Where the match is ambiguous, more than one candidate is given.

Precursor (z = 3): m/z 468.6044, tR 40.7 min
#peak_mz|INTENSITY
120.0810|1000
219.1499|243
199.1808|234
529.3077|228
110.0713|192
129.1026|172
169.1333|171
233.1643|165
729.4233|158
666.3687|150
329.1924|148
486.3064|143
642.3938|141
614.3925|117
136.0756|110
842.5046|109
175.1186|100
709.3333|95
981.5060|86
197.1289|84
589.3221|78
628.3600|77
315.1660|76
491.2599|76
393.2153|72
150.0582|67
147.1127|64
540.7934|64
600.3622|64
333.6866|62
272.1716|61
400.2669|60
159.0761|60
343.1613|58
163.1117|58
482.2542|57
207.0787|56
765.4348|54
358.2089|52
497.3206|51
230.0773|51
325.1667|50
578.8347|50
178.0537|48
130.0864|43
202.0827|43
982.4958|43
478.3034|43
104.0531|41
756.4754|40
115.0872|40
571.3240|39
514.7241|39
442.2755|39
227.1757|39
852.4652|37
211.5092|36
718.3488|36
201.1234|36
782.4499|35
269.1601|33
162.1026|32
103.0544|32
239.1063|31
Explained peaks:
175.1186  y1 +R
329.1924  y3 +PG
442.2755  y4 +I
529.3077  y5 +S
666.3687  y6 +H
333.6866  y6++
765.4348  y7 +V
852.4652  y8 +S
981.5060  y9 +E
491.2599  y9++
540.7934  y10++ +V
589.3221  y11++ +P
393.2153  y11+++
227.1757  b2 +LL
482.2542  y9-H2O++
199.1808  a2
110.0713  immonium H
Possible peptides: {"LLPVESVHSIPGR": "very high, 99%"}
Modifications: none | Formula: C63H106N18O18 | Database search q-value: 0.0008 | Cleavage: one end was not made by the enzyme

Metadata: Protein cleavage by trypsin. Run on Q Exactive, fragmented with HCD.